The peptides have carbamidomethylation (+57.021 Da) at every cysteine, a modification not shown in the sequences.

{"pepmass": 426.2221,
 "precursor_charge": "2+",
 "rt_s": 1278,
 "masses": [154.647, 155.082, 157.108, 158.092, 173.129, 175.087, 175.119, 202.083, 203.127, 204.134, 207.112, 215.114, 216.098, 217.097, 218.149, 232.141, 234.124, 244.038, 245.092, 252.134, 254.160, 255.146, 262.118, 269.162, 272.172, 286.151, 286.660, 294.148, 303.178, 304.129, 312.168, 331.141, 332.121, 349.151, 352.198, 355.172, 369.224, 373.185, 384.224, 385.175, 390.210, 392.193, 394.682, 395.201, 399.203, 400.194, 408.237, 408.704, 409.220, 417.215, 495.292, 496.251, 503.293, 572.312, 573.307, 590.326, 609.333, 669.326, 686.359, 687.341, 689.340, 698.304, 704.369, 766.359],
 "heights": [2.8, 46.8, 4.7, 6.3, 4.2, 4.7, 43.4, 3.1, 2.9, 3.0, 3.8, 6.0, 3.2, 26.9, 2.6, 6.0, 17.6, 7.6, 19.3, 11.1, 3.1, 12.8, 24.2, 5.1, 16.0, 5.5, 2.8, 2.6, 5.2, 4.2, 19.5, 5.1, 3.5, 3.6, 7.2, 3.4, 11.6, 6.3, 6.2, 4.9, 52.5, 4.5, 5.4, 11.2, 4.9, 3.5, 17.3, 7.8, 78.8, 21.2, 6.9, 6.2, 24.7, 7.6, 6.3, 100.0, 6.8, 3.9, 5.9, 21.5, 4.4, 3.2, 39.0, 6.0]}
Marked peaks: y5 at 590.326, y3 at 390.210, y1 at 175.119, y6 at 704.369, y4 at 503.293, b2 at 262.118, y6-NH3 at 687.341, precursor-H2O²⁺ at 417.215, b2-NH3 at 245.092, a2 at 234.124, y5-H2O at 572.312, y3-NH3 at 373.185, y1-NH3 at 158.092, y6-H2O at 686.359, y2-NH3 at 286.151, y2 at 303.178, b3-H2O at 331.141, y1-H2O at 157.108, b3 at 349.151, b3-NH3 at 332.121, internal-SQ at 216.098, internal-NS at 202.083, y5-H2O²⁺ at 286.660
Interpretation: FNSLSQR
Certainty: very strong, 99%
Close rivals: n/a
Modifications: none | Molecular formula: C36H58N12O12 | Calculated mass: 850.4297 Da | Share of listed intensity explained: 51% | Backbone bonds with an ion: 6 of 6 | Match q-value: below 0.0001 | Source protein: Hydrogenase regulation HoxX (hoxX, O67224) | Residues: 10-16 | Species: Aquifex aeolicus | Measured neutral mass: 850.430 Da | Residues the ladder does not order: none

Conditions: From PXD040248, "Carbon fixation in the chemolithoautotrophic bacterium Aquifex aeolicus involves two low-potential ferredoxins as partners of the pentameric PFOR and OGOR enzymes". The sample derives from Aquifex aeolicus. Sample conditions: strain: VF5; material: cells; medium: SME mineral medium with thiosulfate under H2/CO2; time: late exponential phase; extract: total protein extract (5% SDS), S-Trap digestion. The peptides come from proteins digested with trypsin. The measurements used Q Exactive as the mass spectrometer and HCD for fragmentation.